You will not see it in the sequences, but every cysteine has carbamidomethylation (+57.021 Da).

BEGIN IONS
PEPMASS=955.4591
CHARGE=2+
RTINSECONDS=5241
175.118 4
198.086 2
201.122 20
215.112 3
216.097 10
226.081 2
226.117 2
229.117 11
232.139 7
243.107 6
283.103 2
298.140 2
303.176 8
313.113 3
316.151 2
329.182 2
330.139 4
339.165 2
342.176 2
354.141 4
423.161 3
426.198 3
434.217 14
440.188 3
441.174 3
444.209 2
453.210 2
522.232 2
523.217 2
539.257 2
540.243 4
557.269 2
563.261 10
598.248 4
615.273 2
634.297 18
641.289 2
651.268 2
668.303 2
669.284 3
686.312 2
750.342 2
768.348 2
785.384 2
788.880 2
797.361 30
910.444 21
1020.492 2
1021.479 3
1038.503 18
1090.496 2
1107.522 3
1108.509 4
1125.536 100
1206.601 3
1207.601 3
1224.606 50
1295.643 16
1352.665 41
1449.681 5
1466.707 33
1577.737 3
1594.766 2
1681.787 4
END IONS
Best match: DISQNGAVSQLYAEMAGR, firm
Monoisotopic mass: 1908.9000 Da
Mass error: +1.9 ppm
Matched intensity: 92%
Bonds covered: 16 of 17
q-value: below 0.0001
Precursor neutral mass: 1908.904 Da
Order taken from the database: D1-I2
Fragment matches: 175.118 = y1 +R, 232.139 = y2 +G, 303.176 = y3 +A, 434.217 = y4 +M, 563.261 = y5 +E, 634.297 = y6 +A, 797.361 = y7 +Y, 910.444 = y8 +L, 1038.503 = y9 +Q, 1125.536 = y10 +S, 1224.606 = y11 +V, 1295.643 = y12 +A, 1352.665 = y13 +G, 1466.707 = y14 +N, 1594.766 = y15 +Q, 1681.787 = y16 +S, 229.117 = b2 +DI, 316.151 = b3 +S, 444.209 = b4 +Q, 615.273 = b6 +NG, 686.312 = b7 +A, 785.384 = b8 +V, 215.112 = y2-NH3, 1020.492 = y9-H2O, 1021.479 = y9-NH3, 1107.522 = y10-H2O, 1108.509 = y10-NH3, 1206.601 = y11-H2O, 1449.681 = y14-NH3, 1577.737 = y15-NH3, 788.880 = y15-H2O++, 298.140 = b3-H2O, 426.198 = b4-H2O, 540.243 = b5-H2O, 598.248 = b6-NH3, 668.303 = b7-H2O, 669.284 = b7-NH3, 768.348 = b8-NH3, 201.122 = a2, 198.086 = internal-SQ-H2O, 216.097 = internal-SQ, 243.107 = internal-QN, 329.182 = internal-ISQ, 330.139 = internal-SQN, 342.176 = internal-NGAV, 1207.601 = y11-H2O 13C

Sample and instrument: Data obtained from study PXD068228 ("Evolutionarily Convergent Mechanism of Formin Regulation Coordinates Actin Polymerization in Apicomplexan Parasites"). Derived from Toxoplasma gondii ME49. The sample: strain: ME49; extract: in-gel tryptic digest. Peptides were generated by digestion with trypsin. The measurements were made on Orbitrap Eclipse.